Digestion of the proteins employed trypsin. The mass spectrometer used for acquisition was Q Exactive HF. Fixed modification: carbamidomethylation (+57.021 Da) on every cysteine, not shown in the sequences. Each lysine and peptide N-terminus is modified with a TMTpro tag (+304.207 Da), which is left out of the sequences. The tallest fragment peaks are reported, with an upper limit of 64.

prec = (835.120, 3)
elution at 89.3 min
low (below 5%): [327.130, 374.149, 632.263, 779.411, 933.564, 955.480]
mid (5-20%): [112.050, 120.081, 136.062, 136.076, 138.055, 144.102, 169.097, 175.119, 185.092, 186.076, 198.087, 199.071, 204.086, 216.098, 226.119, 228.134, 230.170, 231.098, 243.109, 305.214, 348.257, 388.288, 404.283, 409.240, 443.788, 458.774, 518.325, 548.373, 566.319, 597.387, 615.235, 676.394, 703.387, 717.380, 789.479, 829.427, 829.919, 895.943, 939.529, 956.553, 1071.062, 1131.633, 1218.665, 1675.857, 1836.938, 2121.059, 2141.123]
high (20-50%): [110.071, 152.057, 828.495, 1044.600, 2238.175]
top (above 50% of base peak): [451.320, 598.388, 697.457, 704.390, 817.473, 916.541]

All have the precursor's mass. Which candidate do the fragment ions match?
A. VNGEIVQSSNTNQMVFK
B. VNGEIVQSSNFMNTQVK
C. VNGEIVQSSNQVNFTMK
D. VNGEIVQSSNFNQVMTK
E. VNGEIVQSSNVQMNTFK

Candidate A, VNGEIVQSSNTNQMVFK. For the b and y ions, the match counts are 14 for A, 9 for B, 9 for C, 9 for D and 10 for E.

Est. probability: 99%
Peaks accounted for:
120.08  imm F
198.09  int. QS-H2O
216.10  int. QS
228.13  int. VQ
243.11  int. NQ
305.21  cleaved tag
374.15  int. NQM
404.28  b_1
451.32  y_1
518.33  b_2
598.39  y_2
676.39  a_4
697.46  y_3
704.39  b_4
789.48  a_5
817.47  b_5
828.50  y_4
916.54  b_6
939.53  y_5-NH3
956.55  y_5
1044.60  b_7
1131.63  b_8
1218.67  b_9
1675.86  b_13